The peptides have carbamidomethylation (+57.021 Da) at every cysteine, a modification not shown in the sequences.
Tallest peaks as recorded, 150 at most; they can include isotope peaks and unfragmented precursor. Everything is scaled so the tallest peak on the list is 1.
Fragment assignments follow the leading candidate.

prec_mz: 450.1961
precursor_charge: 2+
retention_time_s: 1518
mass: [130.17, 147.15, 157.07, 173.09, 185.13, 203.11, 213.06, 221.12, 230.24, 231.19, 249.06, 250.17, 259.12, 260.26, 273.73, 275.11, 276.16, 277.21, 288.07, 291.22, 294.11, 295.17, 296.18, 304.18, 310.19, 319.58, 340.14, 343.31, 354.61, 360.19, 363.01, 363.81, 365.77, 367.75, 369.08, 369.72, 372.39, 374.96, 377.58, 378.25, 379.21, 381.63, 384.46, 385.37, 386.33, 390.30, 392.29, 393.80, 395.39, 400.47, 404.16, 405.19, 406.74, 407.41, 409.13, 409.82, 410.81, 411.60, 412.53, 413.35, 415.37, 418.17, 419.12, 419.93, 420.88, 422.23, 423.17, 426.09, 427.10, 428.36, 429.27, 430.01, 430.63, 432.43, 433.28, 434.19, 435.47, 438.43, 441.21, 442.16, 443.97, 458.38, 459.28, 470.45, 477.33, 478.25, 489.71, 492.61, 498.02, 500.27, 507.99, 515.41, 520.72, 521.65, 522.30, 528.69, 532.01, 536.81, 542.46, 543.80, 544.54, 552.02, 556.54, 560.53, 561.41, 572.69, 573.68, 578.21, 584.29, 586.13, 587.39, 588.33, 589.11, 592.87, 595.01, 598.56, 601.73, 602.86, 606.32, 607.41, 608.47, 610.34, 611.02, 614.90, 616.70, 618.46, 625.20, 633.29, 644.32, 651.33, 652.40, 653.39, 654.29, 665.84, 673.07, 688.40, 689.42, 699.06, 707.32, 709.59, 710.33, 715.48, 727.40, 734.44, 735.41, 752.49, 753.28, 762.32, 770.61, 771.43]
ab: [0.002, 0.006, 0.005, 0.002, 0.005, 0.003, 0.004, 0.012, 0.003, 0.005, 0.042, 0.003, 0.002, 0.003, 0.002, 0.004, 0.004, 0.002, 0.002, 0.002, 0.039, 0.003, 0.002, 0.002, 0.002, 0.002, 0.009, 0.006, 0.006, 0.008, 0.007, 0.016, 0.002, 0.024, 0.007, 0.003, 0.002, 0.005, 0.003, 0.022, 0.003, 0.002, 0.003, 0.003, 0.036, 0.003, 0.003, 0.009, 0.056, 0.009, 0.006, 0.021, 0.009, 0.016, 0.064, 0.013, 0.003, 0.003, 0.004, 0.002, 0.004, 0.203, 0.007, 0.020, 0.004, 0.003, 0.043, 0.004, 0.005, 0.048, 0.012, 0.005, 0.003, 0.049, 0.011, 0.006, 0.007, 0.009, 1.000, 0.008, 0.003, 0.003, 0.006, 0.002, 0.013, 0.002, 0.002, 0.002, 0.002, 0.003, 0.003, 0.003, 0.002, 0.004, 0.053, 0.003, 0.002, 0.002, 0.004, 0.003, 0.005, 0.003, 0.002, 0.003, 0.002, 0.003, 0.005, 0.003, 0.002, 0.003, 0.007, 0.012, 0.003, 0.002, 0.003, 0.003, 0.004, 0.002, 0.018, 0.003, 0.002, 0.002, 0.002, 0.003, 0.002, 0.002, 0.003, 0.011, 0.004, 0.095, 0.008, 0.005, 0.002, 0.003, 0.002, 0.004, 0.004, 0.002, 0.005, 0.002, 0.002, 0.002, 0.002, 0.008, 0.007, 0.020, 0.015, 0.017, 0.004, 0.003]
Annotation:
- y2, 294.11
- y3, 423.17
- y4, 522.30
- y5, 651.33
- b2, 249.06
- b3, 378.25
- y3-H2O, 405.19
- y6-H2O(2+), 367.75
- parent-H2O(2+), 441.21
- b3 13C, 379.21
- y5 13C, 652.40
Sequence: M[Oxidation]TEVEM[Oxidation]K
Reliability: 99%
Other candidates: nothing close
Mass error: +0.0 ppm; Neutral mass: 898.378 Da

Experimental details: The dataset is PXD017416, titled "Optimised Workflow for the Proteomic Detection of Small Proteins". The sample was obtained from Bacillus subtilis subsp. subtilis str. 168. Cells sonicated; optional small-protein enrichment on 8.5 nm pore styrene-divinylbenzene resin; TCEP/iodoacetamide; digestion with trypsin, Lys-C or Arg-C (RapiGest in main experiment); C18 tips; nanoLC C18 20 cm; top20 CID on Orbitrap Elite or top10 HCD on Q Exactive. Sample conditions: strain: 168 trp+; material: cells; extract: Lys-C digest; method: LTQ Orbitrap Elite, CID. Protease for the digest: trypsin. Fragmentation by CID. Low-resolution MS/MS; allow 0.5 m/z on fragment masses.